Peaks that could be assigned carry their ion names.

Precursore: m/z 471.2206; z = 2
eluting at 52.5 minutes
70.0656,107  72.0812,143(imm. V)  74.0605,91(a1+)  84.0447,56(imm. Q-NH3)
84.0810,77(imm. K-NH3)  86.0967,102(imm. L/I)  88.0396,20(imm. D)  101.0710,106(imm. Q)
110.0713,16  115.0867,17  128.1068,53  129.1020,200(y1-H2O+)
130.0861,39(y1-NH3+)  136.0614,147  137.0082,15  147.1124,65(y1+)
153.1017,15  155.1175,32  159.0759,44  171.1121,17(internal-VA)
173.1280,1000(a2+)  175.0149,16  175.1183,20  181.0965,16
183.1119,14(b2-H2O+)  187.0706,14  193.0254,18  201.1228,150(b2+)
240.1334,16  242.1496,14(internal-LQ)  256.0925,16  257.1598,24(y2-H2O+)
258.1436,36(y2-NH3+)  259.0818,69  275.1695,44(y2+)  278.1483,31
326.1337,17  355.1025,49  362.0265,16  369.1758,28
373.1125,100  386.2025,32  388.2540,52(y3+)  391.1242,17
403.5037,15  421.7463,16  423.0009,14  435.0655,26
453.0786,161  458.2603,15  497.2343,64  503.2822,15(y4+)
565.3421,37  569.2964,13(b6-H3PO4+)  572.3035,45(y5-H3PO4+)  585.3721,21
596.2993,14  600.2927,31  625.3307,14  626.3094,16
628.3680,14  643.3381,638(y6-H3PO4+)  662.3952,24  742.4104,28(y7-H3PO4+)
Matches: {"TVAS(ph)DLQK": "99%"}
Modified residues: phosphorylation on S4
Molecular formula: C36H65N10O17P
Theoretical neutral mass: 940.4267 Da
Error: -0.0 ppm
Share of listed intensity explained: 68%
Cleavages seen: 5 of 7
Precursor neutral mass: 940.427 Da

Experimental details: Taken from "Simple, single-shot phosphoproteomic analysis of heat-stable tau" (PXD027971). Organisms in this study: Macaca mulatta and Rattus norvegicus. Experimental condition: material: dorsolateral prefrontal cortex; time: 25.3 years of age; age group: aged; extract: heat-stable fraction, TiO2 phosphopeptide enrichment. Peptides were produced with trypsin as the protease. Instrument of acquisition: Q Exactive.